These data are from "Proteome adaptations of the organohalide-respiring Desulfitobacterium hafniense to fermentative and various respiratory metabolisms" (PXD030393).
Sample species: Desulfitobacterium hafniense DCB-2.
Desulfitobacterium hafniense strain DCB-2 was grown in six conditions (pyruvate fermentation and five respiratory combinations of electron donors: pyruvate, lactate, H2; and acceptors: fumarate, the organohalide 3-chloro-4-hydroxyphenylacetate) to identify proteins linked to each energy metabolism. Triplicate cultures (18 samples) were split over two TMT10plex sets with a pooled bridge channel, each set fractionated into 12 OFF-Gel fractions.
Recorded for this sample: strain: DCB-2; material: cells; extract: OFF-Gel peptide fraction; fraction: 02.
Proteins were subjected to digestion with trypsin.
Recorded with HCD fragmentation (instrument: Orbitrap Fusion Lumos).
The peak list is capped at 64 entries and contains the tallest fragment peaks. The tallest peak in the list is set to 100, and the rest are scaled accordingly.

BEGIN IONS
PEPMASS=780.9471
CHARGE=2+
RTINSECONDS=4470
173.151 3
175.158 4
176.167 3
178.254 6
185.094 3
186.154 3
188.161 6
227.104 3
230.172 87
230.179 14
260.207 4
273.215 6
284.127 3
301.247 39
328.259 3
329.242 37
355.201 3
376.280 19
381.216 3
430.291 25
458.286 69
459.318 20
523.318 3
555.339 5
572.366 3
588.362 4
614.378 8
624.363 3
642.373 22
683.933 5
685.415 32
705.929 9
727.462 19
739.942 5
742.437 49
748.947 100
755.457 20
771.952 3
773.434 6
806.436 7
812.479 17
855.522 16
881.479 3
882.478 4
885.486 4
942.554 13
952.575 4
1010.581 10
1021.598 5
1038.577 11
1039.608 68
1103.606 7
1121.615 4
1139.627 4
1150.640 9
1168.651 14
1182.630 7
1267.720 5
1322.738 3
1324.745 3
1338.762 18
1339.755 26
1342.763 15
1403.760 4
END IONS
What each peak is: cleaved tag 230.172, internal GPE 284.127, a1 301.247, b1 329.242, internal PSLG 355.201, y1 376.280, a2 430.291, b2 458.286, y2-CH4SO 459.318, y2 523.318, b3 555.339, y3-CH4SO 588.362, a4 614.378, b4-H2O 624.363, b4 642.373, y4-CH4SO 685.415, a5 727.462, y5-CH4SO 742.437, parent-CH4SO++ 748.947, b5 755.457, y5 806.436, b6 812.479, y6-CH4SO 855.522, y7-CH4SO 942.554, a8 1010.581, b8 1038.577, y8-CH4SO 1039.608, y8 1103.606, b9-CH4SO 1121.615, y9-CH4SO 1168.651
Interpretation: [+229.1629]-VEPSLGPEM[+15.9949]K[+229.1629] (0.99)
Mods: a TMT 6/10/11-plex tag on the N-terminus, oxidation on M9 and a TMT 6/10/11-plex tag on K10
Formula: C63[13C]8H119N13[15N]2O21S
Precursor error: +10.4 ppm
Species: Desulfitobacterium hafniense
Residues the ladder does not order: P7-E8